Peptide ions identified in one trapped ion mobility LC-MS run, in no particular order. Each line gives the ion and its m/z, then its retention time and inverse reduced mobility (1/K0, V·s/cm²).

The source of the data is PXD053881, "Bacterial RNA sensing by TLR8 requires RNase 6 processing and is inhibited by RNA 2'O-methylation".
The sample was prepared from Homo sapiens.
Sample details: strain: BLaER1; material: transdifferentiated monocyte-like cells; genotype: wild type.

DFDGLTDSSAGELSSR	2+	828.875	55.8	1.049
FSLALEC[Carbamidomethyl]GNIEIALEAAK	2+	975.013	86.6	1.189
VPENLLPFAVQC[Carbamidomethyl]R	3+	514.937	73.9	0.796
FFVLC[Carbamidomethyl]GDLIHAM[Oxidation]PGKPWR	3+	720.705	73.5	0.932
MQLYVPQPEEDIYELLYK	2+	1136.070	90.8	1.265
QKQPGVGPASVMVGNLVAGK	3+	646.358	62.1	0.849
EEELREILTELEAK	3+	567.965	81.7	0.810
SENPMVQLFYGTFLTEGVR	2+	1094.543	93.6	1.232
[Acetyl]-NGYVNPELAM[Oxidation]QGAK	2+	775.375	84.6	1.016
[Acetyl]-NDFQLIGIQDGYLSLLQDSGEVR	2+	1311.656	94.7	1.349
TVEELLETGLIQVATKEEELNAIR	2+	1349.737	92.2	1.537
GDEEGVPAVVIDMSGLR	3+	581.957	82.3	0.898
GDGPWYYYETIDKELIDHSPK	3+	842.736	83.2	1.042
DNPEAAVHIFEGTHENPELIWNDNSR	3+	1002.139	74.1	1.051
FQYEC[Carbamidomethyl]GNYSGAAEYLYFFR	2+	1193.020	86.5	1.209
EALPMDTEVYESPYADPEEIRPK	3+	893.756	68.6	0.984
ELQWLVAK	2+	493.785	58.4	0.829
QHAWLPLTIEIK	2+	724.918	74.0	1.007
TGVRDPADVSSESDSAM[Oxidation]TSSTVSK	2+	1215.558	59.1	1.466
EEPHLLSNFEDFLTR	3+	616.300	84.3	0.812
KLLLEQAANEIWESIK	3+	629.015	88.2	0.882
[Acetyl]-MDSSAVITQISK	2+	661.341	70.8	1.008
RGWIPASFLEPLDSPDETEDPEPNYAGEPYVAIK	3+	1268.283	87.2	1.070
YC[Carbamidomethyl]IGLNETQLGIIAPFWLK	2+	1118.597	92.8	1.239
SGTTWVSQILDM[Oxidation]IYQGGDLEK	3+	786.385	94.6	0.911
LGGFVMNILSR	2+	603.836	79.5	0.923
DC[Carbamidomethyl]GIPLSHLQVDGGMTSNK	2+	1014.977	59.8	1.143
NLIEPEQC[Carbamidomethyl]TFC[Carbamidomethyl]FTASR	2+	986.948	69.8	1.116
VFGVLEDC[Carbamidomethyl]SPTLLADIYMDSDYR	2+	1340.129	91.1	1.401
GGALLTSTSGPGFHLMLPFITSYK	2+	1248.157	88.7	1.415
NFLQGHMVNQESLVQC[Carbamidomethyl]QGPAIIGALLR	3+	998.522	87.2	1.037
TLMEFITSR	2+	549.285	68.1	0.846
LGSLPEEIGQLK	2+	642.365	63.2	0.945
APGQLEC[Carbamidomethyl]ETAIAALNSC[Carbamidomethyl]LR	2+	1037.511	75.4	1.182
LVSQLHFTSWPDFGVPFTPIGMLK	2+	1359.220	91.7	1.398
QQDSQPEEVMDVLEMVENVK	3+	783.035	91.6	1.021
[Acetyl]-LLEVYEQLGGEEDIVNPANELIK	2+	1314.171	92.8	1.326
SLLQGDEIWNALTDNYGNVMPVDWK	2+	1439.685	93.8	1.400
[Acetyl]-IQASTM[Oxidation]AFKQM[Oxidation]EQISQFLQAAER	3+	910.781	87.1	0.988
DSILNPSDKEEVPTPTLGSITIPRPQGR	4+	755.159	74.2	0.986
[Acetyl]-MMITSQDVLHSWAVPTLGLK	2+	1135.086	91.1	1.310
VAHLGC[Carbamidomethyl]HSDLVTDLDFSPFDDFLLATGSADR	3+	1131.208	90.0	1.087
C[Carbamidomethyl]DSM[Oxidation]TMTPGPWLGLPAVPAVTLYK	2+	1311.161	93.6	1.340
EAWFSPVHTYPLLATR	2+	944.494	76.0	1.084
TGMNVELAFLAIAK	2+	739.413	87.4	1.008
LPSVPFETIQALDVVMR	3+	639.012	91.4	0.893
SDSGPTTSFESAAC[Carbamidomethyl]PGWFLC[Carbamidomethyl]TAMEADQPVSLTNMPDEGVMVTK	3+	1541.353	92.3	1.243
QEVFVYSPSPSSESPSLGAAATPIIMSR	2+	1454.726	81.1	1.392